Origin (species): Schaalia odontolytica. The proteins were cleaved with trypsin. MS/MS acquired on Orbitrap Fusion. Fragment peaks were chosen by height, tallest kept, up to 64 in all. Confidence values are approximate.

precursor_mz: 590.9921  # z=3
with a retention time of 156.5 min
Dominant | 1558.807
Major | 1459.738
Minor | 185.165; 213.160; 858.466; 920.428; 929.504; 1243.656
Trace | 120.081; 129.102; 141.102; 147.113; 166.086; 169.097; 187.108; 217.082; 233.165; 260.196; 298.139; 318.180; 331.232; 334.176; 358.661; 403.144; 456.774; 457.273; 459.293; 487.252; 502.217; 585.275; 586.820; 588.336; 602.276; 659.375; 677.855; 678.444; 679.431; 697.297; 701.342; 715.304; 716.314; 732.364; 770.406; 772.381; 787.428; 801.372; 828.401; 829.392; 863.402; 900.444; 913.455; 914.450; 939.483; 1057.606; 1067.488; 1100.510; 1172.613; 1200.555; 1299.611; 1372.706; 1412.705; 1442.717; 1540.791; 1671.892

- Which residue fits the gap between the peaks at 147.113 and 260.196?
  The peaks are 113.083 apart, matching leucine or isoleucine (L/I) with residue mass 113.084.

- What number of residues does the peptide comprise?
  Number of residues: 17.

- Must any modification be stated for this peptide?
  No modifications to list.

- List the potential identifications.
  VIVSEADKAAQAEQAIK
Confidence: firm

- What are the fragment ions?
  129.102 is y1-H2O; 147.113 is y1; 169.097 is internal VS-H2O; 185.165 is a2; 187.108 is internal VS; 213.160 is b2; 217.082 is internal SE; 260.196 is y2; 331.232 is y3; 403.144 is internal SEAD; 459.293 is y4; 487.252 is y14³⁺; 586.820 is y11²⁺; 588.336 is y5; 659.375 is y6; 677.855 is y13-H2O²⁺; 770.406 is y7-NH3; 787.428 is y7; 858.466 is y8; 929.504 is y9; 1057.606 is y10; 1172.613 is y11; 1243.656 is y12; 1372.706 is y13; 1442.717 is y14-NH3; 1459.738 is y14; 1540.791 is y15-H2O; 1558.807 is y15; 1671.892 is y16